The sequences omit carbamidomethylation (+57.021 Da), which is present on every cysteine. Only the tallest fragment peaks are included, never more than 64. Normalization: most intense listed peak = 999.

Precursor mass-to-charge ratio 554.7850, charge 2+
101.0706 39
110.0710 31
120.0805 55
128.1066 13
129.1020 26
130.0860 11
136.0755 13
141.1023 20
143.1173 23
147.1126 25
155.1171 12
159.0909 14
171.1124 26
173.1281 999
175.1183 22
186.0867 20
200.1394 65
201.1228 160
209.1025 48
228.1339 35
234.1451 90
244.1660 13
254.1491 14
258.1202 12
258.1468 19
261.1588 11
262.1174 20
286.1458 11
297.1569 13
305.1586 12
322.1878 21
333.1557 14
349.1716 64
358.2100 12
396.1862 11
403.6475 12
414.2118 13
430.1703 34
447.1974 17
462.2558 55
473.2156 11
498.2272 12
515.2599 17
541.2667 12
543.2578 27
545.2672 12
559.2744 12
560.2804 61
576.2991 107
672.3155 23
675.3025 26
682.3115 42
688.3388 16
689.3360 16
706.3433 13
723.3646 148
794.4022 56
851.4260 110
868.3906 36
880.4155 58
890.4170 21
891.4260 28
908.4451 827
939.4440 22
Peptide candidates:
  SLGGAFNLDSK 99%
Modifications: none
Chemical formula: C48H77N13O17
Calculated mass: 1107.5560 Da
Intensity explained: 79%
Measured neutral mass: 1107.555 Da
Explained peaks: 120.0805 is imm. F, 129.1020 is y1-18, 130.0860 is y1-17, 143.1173 is int(LG-28), 147.1126 is y1, 171.1124 is int(LG), 173.1281 is a2, 186.0867 is int(GGA), 200.1394 is int(NL-28), 201.1228 is b2, 228.1339 is int(NL), 234.1451 is y2, 258.1468 is b3, 262.1174 is int(FN), 297.1569 is b4-18, 333.1557 is int(AFN), 349.1716 is y3, 462.2558 is y4, 515.2599 is b6-18, 559.2744 is y5-17, 576.2991 is y5, 706.3433 is y6-17, 723.3646 is y6, 794.4022 is y7, 851.4260 is y8, 891.4260 is y9-17, 908.4451 is y9

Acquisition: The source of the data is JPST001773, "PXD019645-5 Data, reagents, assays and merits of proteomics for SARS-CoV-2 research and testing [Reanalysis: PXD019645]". Proteins were subjected to digestion with trypsin. The peptides were measured on Orbitrap Fusion Lumos.